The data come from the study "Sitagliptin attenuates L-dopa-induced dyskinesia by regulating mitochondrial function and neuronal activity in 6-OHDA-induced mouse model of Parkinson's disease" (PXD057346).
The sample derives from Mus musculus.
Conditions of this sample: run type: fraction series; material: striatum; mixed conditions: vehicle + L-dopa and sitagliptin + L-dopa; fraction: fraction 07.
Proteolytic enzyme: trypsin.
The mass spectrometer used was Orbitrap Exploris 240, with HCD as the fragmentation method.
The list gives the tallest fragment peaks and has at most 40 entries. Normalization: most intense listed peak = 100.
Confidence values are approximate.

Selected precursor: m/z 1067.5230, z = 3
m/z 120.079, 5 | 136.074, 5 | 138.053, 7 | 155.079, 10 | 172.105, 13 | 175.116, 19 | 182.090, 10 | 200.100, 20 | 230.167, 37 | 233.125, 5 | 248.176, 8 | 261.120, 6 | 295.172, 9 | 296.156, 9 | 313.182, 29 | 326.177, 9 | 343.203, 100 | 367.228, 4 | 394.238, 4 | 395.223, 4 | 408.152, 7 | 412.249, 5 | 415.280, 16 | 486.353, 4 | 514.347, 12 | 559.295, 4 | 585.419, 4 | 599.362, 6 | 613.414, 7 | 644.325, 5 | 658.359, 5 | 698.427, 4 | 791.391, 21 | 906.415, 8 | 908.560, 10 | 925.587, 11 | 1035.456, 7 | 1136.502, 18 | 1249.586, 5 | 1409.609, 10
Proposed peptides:
1. QALVVGK[+229.1629]PSPYM[+15.9949]FQC[+57.0215]ITEDFSVDPAR (0.95)
Elemental formula: C140[13C]4H223N34[15N]O43S2 | Mass error: -12.9 ppm | Intensity explained: 89% | Bonds covered: 13 of 25 | Order taken from the database: Q1-A2, V5-K7, P8-Q14, S21-D23, P24-A25
Annotation:
m/z 120.079, 5 [imm(F)] | 136.074, 5 [imm(Y)] | 138.053, 7 [none] | 155.079, 10 [none] | 172.105, 13 [y3 2+] | 175.116, 19 [y1] | 182.090, 10 [b2-H2O] | 200.100, 20 [b2] | 230.167, 37 [tag ion] | 233.125, 5 [int. PY-CO] | 248.176, 8 [none] | 261.120, 6 [int. PY] | 295.172, 9 [b3-H2O] | 296.156, 9 [b3-NH3] | 313.182, 29 [b3] | 326.177, 9 [y3-NH3] | 343.203, 100 [y3] | 367.228, 4 [none] | 394.238, 4 [b4-H2O] | 395.223, 4 [b4-NH3] | 408.152, 7 [int. PYM[+15.9949]] | 412.249, 5 [b4] | 415.280, 16 [int. GK[+229.1629]] | 486.353, 4 [none] | 514.347, 12 [int. VGK[+229.1629]] | 559.295, 4 [none] | 585.419, 4 [none] | 599.362, 6 [int. GK[+229.1629]PS] | 613.414, 7 [int. VVGK[+229.1629]] | 644.325, 5 [y6] | 658.359, 5 [none] | 698.427, 4 [none] | 791.391, 21 [y7] | 906.415, 8 [y8] | 908.560, 10 [b7-NH3] | 925.587, 11 [b7] | 1035.456, 7 [y9] | 1136.502, 18 [y10] | 1249.586, 5 [y11] | 1409.609, 10 [y12]